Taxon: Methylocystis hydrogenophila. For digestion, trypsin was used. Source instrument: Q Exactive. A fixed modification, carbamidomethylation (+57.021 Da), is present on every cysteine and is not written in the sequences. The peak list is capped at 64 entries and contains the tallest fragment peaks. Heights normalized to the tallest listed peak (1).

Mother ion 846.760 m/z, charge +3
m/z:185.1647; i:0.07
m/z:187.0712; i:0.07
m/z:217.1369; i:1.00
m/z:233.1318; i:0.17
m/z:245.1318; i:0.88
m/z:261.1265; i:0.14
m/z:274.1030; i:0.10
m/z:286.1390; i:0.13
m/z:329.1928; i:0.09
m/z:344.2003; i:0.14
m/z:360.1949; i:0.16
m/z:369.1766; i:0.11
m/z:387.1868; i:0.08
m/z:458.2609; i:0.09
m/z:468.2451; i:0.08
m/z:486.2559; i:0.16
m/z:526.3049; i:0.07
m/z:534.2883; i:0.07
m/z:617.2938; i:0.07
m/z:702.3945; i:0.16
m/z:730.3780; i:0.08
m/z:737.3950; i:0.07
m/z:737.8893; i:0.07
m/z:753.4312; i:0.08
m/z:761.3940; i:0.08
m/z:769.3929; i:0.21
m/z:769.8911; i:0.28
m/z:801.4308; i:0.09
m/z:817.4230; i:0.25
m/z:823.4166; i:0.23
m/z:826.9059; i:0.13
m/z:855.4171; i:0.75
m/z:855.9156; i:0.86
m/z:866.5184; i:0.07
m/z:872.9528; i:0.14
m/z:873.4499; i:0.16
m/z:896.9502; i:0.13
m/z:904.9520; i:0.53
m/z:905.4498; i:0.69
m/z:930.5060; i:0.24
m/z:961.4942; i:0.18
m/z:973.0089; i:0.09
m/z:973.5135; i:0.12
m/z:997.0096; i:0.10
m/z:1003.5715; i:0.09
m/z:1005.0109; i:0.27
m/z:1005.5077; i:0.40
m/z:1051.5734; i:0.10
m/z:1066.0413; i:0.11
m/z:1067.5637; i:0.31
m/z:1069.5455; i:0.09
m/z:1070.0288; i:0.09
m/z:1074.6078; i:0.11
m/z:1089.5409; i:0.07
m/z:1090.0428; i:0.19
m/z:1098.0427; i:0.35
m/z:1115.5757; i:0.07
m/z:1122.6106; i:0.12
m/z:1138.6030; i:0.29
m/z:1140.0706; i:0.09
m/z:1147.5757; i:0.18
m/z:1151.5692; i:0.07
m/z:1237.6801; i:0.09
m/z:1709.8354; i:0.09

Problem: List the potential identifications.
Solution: MLVGESLVGDGNEVAHIDLIM(+15.99)GPR, probability 99%

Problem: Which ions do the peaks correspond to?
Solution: 187.0712 (GE internal), 217.1369 (a2+), 233.1318 (IM(+15.99)-CO internal), 245.1318 (b2+), 261.1265 (IM(+15.99) internal), 274.1030 (GES internal), 286.1390 (VGE internal), 329.1928 (y3+), 344.2003 (b3+), 387.1868 (GESL internal), 534.2883 (y9++), 617.2938 (b6+), 702.3945 (y6+), 730.3780 (b7+), 737.3950 (y14-CH4SO++), 769.3929 (y14++), 769.8911 (y14++ M+1), 817.4230 (y7+), 823.4166 (y16-CH4SO++), 826.9059 (y15++), 855.4171 (y16++), 855.9156 (y16++ M+1), 872.9528 (y17-CH4SO++), 873.4499 (y17-CH4SO++ M+1), 904.9520 (y17++), 905.4498 (y17++ M+1), 930.5060 (y8+), 961.4942 (y18++), 973.0089 (y19-CH4SO++), 973.5135 (y19-CH4SO++ M+1), 1003.5715 (y9-CH4SO+), 1005.0109 (y19++), 1005.5077 (y19++ M+1), 1066.0413 (y21-CH4SO++), 1067.5637 (y9+), 1074.6078 (y10-CH4SO+), 1098.0427 (y21++), 1115.5757 (y22-CH4SO++), 1138.6030 (y10+), 1147.5757 (y22++), 1237.6801 (y11+), 1709.8354 (y16+)

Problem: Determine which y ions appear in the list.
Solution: y3, y6, y7, y8, y9, y10, y11, y14, y15, y16, y17, y18, y19, y21 and y22.